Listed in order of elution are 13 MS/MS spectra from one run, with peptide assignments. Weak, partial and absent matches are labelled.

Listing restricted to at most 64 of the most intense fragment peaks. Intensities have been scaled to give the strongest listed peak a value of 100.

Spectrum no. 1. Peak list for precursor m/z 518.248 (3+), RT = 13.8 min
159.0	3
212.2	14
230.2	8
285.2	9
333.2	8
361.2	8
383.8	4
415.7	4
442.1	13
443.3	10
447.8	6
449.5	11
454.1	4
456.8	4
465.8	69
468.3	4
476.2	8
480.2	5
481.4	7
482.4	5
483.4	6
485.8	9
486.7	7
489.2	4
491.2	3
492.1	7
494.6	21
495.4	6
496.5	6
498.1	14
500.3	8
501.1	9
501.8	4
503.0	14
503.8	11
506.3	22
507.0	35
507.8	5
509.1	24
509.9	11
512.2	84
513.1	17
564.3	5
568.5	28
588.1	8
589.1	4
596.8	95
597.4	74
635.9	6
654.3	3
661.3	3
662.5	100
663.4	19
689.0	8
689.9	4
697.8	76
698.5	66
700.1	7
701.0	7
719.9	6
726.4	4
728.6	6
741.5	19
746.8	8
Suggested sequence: ASAMGLQQTHEHSR
Confidence: firm
PTMs: none
Annotated peaks: 447.8 is y7++, 568.5 is y9++, 596.8 is y10++, 662.5 is y11++, 442.1 is y11+++, 697.8 is y12++, 465.8 is y12+++, 741.5 is y13++, 159.0 is b2+, 230.2 is b3+, 361.2 is b4+, 212.2 is b3-H2O+

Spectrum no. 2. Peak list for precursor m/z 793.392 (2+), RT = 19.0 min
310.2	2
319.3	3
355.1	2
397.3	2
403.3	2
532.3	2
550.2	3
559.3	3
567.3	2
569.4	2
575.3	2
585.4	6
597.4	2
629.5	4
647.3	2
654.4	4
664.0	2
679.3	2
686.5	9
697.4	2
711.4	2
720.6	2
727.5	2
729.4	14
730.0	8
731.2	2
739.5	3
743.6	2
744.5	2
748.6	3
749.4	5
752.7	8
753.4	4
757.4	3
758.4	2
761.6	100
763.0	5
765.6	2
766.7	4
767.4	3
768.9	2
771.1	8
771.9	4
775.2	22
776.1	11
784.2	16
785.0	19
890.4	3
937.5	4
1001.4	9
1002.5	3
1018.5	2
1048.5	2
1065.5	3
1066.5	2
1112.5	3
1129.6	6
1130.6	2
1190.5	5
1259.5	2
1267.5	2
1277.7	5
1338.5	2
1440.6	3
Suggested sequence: TLNKQGMM[Oxidation]M[Oxidation]SIATK
Confidence: speculative
Alternatives: TLNKQGM[Oxidation]MM[Oxidation]SIATK - speculative; TLNKQGM[Oxidation]M[Oxidation]MSIATK - speculative
Annotated peaks (first sequence): 319.3 is y3+, 1001.4 is y9+, 1129.6 is y10+, 629.5 is y11++, 686.5 is y12++, 585.4 is b5+, 1112.5 is y10-NH3+, 567.3 is b5-H2O+, 784.2 is prec-H2O++, 1002.5 is y9+ isotope, 1130.6 is y10+ isotope

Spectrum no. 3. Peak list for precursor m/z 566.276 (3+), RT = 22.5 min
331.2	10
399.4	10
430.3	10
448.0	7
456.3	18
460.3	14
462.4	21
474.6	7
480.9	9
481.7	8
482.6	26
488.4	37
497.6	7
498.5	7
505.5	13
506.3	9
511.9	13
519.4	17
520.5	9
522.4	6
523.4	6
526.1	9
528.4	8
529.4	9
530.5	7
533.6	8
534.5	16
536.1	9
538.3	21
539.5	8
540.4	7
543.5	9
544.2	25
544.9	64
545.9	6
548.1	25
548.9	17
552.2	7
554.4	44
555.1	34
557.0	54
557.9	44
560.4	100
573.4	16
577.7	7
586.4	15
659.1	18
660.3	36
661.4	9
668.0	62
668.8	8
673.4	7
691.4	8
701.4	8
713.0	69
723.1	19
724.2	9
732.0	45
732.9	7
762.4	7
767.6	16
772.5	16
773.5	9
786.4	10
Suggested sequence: YAKYMENHSIEGVR
Confidence: firm
PTMs: none
Annotated peaks: 331.2 is y3+, 460.3 is y4+, 573.4 is y5+, 660.3 is y6+, 399.4 is y7++, 586.4 is y10++, 668.0 is y11++, 732.0 is y12++, 488.4 is y12+++, 767.6 is y13++, 786.4 is b6+, 519.4 is b8++, 456.3 is y8++ or b11+++, 560.4 is prec-H2O+++, 661.4 is y6+ isotope

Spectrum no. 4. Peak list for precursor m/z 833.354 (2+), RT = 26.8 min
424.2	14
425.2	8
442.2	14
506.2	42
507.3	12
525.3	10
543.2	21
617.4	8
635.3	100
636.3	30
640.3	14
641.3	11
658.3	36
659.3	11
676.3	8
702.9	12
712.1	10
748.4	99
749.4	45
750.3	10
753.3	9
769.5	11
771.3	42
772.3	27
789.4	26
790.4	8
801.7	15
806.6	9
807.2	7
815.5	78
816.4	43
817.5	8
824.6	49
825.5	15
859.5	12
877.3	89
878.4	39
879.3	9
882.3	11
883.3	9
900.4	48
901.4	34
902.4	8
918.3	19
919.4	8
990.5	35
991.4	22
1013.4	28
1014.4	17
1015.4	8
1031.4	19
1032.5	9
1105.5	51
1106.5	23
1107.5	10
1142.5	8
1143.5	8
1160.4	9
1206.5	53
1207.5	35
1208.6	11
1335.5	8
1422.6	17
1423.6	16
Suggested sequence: ENSETDLEIEDDEK
Confidence: firm
PTMs: none
Annotated peaks: 506.2 is y4+, 635.3 is y5+, 748.4 is y6+, 877.3 is y7+, 990.5 is y8+, 1105.5 is y9+, 1206.5 is y10+, 1335.5 is y11+, 1422.6 is y12+, 712.1 is y12++, 676.3 is b6+, 789.4 is b7+, 918.3 is b8+, 1031.4 is b9+, 1160.4 is b10+, 617.4 is y5-H2O+, 442.2 is b4-H2O+, 543.2 is b5-H2O+, 658.3 is b6-H2O+, 771.3 is b7-H2O+, 900.4 is b8-H2O+, 1013.4 is b9-H2O+, 1142.5 is b10-H2O+, 1143.5 is b10-NH3+, 824.6 is prec-H2O++, 507.3 is y4+ isotope, 636.3 is y5+ isotope, 659.3 is b6-H2O+ isotope, 749.4 is y6+ isotope, 790.4 is b7+ isotope, 878.4 is y7+ isotope, 901.4 is b8-H2O+ isotope, 919.4 is b8+ isotope, 991.4 is y8+ isotope, 1032.5 is b9+ isotope, 1106.5 is y9+ isotope, 1207.5 is y10+ isotope, 1423.6 is y12+ isotope

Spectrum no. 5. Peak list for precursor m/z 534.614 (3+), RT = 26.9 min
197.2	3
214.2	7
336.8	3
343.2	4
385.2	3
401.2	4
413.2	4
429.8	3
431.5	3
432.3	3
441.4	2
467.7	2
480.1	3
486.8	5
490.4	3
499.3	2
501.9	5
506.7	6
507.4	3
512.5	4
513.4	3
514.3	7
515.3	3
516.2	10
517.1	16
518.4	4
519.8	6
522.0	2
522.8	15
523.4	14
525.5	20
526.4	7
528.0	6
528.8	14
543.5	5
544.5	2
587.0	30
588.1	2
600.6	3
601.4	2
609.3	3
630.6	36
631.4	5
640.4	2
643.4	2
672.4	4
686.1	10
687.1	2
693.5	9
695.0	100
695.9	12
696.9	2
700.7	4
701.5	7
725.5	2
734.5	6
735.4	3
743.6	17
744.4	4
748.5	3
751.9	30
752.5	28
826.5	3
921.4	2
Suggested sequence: VNESSLNWPQAKTK
Confidence: firm
PTMs: none
Annotated peaks: 672.4 is y6+, 486.8 is y8++, 543.5 is y9++, 587.0 is y10++, 630.6 is y11++, 695.0 is y12++, 751.9 is y13++, 214.2 is b2+, 343.2 is b3+, 517.1 is b5+, 686.1 is y12-H2O++, 528.8 is prec-H2O+++

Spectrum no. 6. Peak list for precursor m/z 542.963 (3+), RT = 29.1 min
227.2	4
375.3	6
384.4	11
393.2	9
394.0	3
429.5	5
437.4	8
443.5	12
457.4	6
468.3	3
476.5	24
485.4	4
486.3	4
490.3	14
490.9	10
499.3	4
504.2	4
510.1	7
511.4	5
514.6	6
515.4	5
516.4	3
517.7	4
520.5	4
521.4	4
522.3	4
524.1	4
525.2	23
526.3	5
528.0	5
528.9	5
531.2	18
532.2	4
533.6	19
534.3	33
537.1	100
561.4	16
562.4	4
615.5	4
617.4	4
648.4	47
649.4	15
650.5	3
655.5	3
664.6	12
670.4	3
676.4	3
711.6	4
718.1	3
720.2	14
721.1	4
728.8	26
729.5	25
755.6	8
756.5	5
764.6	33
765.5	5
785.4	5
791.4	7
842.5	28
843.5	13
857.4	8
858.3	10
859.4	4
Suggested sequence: VAEVRSSLHSWSLR
Confidence: firm
PTMs: none
Annotated peaks: 375.3 is y3+, 561.4 is y4+, 648.4 is y5+, 785.4 is y6+, 393.2 is y6++, 664.6 is y11++, 443.5 is y11+++, 728.8 is y12++, 764.6 is y13++, 842.5 is b8+, 490.3 is b9++, 562.4 is y4+ isotope, 649.4 is y5+ isotope, 843.5 is b8+ isotope

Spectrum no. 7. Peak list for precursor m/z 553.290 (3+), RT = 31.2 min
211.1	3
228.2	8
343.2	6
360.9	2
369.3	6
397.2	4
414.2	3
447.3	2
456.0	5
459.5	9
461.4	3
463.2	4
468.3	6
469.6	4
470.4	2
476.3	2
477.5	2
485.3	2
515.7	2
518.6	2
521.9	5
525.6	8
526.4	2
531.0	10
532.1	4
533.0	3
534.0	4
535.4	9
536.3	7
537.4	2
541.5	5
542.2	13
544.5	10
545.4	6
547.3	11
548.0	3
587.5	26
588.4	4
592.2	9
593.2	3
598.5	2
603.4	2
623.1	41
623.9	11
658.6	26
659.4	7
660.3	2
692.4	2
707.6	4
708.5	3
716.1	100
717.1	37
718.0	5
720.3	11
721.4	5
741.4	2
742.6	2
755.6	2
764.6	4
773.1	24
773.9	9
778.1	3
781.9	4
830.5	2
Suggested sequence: LNDAALRALQEC[Carbamidomethyl]QR
Confidence: firm
PTMs: carbamidomethylation on C12
Annotated peaks: 463.2 is y3+, 592.2 is y4+, 720.3 is y5+, 531.0 is y8++, 587.5 is y9++, 623.1 is y10++, 658.6 is y11++, 716.1 is y12++, 773.1 is y13++, 228.2 is b2+, 343.2 is b3+, 414.2 is b4+, 485.3 is b5+, 547.3 is prec-H2O+++, 593.2 is y4+ isotope, 721.4 is y5+ isotope

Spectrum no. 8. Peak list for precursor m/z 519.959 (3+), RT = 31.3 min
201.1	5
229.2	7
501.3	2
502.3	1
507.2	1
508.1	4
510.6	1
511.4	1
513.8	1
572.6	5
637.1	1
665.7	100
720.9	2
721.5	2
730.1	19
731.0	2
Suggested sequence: VEGELQLIQASSRK
Confidence: good
PTMs: none
Annotated peaks: 572.6 is y10++, 665.7 is y12++, 730.1 is y13++, 229.2 is b2+, 201.1 is a2+

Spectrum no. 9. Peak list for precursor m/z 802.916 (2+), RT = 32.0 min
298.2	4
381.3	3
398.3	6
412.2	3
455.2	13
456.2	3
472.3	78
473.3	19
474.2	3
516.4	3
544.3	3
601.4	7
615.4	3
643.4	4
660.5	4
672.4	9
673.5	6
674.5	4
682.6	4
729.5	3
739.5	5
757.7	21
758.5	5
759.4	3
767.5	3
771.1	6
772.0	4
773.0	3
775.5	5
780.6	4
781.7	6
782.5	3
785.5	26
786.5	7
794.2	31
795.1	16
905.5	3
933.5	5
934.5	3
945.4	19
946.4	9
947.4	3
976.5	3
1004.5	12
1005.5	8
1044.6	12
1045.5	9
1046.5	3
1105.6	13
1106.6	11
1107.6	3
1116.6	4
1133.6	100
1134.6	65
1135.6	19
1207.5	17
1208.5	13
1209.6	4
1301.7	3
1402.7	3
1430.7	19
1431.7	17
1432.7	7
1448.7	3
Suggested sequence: AGLRYVC[Carbamidomethyl]LAEPAER
Confidence: firm
PTMs: carbamidomethylation on C7
Annotated peaks: 472.3 is y4+, 601.4 is y5+, 672.4 is y6+, 785.5 is y7+, 945.4 is y8+, 1044.6 is y9+, 1207.5 is y10+, 398.3 is b4+, 660.5 is b6+, 933.5 is b8+, 1004.5 is b9+, 1133.6 is b10+, 1301.7 is b12+, 1430.7 is b13+, 455.2 is y4-NH3+, 381.3 is b4-NH3+, 544.3 is b5-NH3+, 643.4 is b6-NH3+, 1116.6 is b10-NH3+, 905.5 is a8+, 976.5 is a9+, 1105.6 is a10+, 794.2 is prec-H2O++, 456.2 is y4-NH3+ isotope, 473.3 is y4+ isotope, 786.5 is y7+ isotope, 934.5 is b8+ isotope, 946.4 is y8+ isotope, 1005.5 is b9+ isotope, 1045.5 is y9+ isotope, 1134.6 is b10+ isotope, 1208.5 is y10+ isotope, 1431.7 is b13+ isotope

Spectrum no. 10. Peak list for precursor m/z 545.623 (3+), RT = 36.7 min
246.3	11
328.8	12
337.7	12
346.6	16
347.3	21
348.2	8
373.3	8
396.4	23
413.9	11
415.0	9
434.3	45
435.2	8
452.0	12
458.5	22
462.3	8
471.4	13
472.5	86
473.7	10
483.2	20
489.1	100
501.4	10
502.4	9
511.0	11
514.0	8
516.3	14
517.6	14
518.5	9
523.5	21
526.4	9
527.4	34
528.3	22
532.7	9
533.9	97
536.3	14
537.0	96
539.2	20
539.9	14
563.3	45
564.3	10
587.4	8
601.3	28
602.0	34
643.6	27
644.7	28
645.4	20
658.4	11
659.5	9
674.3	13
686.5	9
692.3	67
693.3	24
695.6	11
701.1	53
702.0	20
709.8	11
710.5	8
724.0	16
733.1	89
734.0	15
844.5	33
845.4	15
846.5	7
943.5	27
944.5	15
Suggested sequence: GLPKVYWVEESTAR
Confidence: firm
PTMs: none
Annotated peaks: 246.3 is y2+, 347.3 is y3+, 434.3 is y4+, 563.3 is y5+, 692.3 is y6+, 733.1 is y12++, 658.4 is b6+, 844.5 is b7+, 943.5 is b8+, 472.5 is b8++, 537.0 is b9++, 601.3 is b10++, 695.6 is b12++, 674.3 is y6-H2O+, 413.9 is b7-H2O++, 686.5 is b12-H2O++, 396.4 is y7++ or b4+, 489.1 is y12+++ or y8++, 539.9 is prec-H2O+++, 435.2 is y4+ isotope, 564.3 is y5+ isotope, 693.3 is y6+ isotope, 845.4 is b7+ isotope, 944.5 is b8+ isotope

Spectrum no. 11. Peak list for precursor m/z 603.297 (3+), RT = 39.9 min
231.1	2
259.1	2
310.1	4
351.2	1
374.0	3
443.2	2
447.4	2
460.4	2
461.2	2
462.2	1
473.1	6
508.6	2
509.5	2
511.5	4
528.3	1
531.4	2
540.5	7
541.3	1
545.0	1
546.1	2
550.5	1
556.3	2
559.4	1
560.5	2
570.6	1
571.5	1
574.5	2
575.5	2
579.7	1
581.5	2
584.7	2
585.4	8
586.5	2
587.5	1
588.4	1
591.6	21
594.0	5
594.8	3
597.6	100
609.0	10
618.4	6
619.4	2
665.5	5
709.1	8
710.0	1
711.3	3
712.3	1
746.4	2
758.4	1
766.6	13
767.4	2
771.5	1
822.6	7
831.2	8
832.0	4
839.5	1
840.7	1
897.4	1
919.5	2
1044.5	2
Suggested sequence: EFDSLHWFQSVREK
Confidence: firm
PTMs: none
Annotated peaks: 618.4 is y5+, 746.4 is y6+, 447.4 is y7++, 540.5 is y8++, 609.0 is y9++, 665.5 is y10++, 709.1 is y11++, 766.6 is y12++, 461.2 is b4-H2O+, 711.3 is b6-H2O+, 597.6 is prec-H2O+++, 619.4 is y5+ isotope, 712.3 is b6-H2O+ isotope

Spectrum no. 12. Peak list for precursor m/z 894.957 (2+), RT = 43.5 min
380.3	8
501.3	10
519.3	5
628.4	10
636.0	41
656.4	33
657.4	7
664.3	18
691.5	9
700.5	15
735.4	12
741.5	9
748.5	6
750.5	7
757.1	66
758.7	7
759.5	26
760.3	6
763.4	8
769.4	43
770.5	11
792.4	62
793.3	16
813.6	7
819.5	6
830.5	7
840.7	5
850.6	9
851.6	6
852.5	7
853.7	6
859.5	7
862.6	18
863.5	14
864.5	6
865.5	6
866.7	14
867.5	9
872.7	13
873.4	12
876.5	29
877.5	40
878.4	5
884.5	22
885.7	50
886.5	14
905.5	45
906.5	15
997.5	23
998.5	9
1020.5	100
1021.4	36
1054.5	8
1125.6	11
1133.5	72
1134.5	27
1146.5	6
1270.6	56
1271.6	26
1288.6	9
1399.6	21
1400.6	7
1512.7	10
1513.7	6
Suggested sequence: YIIEHIDLGAYYYR
Confidence: firm
PTMs: none
Annotated peaks: 664.3 is y4+, 735.4 is y5+, 792.4 is y6+, 905.5 is y7+, 1020.5 is y8+, 1133.5 is y9+, 1270.6 is y10+, 636.0 is y10++, 1399.6 is y11+, 700.5 is y11++, 1512.7 is y12+, 757.1 is y12++, 813.6 is y13++, 519.3 is b4+, 656.4 is b5+, 769.4 is b6+, 884.5 is b7+, 997.5 is b8+, 1054.5 is b9+, 1125.6 is b10+, 1288.6 is b11+, 691.5 is y11-H2O++, 628.4 is a5+, 741.5 is a6+, 501.3 is y3+ or b4-H2O+, 885.7 is prec-H2O++, 657.4 is b5+ isotope, 770.5 is b6+ isotope, 793.3 is y6+ isotope, 906.5 is y7+ isotope, 998.5 is b8+ isotope, 1021.4 is y8+ isotope, 1134.5 is y9+ isotope, 1271.6 is y10+ isotope, 1400.6 is y11+ isotope, 1513.7 is y12+ isotope

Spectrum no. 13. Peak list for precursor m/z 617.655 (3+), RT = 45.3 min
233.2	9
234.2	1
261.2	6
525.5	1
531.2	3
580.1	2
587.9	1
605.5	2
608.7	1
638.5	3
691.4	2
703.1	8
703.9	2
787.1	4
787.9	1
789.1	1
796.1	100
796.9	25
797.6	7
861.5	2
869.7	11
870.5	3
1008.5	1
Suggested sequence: LFWETFHEFPLEKK
Confidence: good
PTMs: none
Annotated peaks: 638.5 is y10++, 703.1 is y11++, 796.1 is y12++, 531.2 is y12+++, 869.7 is y13++, 580.1 is y13+++, 261.2 is b2+, 787.1 is y12-H2O++, 233.2 is a2+

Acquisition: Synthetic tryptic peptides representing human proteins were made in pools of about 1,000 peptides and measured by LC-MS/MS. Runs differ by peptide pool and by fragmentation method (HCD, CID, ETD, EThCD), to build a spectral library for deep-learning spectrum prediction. Conditions of this sample: run type: standard; material: synthetic tryptic peptide pool. Mass spectrometer: Orbitrap Fusion ETD. Fragmentation method: CID. Fragment m/z values are accurate only to about 0.5. Origin: chemical peptide synthesis.